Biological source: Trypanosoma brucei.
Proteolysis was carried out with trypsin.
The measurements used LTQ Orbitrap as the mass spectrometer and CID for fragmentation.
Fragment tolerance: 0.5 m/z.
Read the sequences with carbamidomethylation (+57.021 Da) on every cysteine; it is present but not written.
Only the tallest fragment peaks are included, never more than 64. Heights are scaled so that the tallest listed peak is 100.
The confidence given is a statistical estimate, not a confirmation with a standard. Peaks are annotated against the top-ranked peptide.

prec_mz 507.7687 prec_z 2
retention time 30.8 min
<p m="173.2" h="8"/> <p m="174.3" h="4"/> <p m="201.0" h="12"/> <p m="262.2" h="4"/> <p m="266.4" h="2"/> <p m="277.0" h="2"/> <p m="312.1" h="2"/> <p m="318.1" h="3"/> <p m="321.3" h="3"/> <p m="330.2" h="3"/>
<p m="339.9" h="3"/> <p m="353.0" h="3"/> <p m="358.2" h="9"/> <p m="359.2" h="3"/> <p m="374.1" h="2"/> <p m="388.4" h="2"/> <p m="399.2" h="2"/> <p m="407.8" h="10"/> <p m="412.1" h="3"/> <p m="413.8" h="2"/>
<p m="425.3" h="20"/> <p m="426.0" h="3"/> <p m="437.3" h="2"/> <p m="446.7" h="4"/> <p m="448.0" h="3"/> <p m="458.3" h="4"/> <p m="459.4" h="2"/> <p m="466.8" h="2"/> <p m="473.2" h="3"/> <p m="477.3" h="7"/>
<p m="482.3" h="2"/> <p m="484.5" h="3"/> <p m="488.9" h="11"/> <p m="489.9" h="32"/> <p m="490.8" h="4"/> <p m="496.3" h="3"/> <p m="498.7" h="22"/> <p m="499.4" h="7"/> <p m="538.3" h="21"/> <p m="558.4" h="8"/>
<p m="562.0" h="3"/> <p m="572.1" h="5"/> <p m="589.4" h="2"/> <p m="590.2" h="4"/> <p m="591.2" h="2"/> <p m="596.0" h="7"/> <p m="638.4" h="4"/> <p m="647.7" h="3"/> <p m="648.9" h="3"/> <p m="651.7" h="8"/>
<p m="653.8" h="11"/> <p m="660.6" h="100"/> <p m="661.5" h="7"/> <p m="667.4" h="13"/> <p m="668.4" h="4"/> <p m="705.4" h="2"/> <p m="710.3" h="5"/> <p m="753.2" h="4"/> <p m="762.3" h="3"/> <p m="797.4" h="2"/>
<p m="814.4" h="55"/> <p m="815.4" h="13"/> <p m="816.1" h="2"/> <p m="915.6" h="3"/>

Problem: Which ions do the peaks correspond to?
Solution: y6 = 814.4, precursor-18^2 = 498.7, y4 = 538.3, y3 = 425.3, y6 iso1 = 815.4, y5 = 667.4, b2 = 201.0, y6^2 = 407.8, a2 = 173.2, b4 = 477.3, y5 iso1 = 668.4, y2 = 262.2, b3-18 = 330.2, y6-17 = 797.4

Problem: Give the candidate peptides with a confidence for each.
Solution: VTFELYSR
How sure: 99%

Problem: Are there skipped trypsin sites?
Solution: The peptide contains none.